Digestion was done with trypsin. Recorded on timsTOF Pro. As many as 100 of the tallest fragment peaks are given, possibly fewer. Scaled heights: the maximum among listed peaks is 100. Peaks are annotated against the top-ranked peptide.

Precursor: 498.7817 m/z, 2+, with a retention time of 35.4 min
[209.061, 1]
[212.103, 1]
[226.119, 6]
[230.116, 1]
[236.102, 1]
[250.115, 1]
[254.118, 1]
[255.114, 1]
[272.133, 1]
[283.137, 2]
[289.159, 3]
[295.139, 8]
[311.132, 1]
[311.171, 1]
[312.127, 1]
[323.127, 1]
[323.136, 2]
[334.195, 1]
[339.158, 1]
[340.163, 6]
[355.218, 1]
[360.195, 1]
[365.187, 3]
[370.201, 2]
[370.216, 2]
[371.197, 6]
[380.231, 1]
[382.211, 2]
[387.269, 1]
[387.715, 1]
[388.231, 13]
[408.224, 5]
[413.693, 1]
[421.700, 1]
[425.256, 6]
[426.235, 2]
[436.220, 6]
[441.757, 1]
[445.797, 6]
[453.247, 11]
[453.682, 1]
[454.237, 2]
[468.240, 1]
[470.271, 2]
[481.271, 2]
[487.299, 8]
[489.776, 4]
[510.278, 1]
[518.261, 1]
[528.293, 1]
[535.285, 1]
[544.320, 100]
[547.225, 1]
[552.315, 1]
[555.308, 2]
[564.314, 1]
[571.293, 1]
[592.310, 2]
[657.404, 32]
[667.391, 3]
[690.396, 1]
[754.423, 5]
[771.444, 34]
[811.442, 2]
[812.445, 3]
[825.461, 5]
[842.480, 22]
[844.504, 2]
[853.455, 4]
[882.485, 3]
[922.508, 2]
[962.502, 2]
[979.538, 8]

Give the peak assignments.
y2 +NR = 289.159 | y3 +V = 388.231 | y4 +V = 487.299 | y5 +G = 544.320 | y6 +L = 657.404 | y7 +N = 771.444 | y8 +A = 842.480 | y9^2 +P = 470.271 | b3 +GPA = 226.119 | b4 +N = 340.163 | b5 +L = 453.247 | y2-17 = 272.133 | y7-17 = 754.423 | y8-17 = 825.461 | y9-17 = 922.508 | b4-17 = 323.136 | b5-17 = 436.220 | b7-17 = 592.310 | b8-18 = 690.396 | parent-18^2 = 489.776 | int PANLGV = 552.315

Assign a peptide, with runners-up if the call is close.
GPANLGVVNR, secure, 99%

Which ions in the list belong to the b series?
b3, b4 and b5.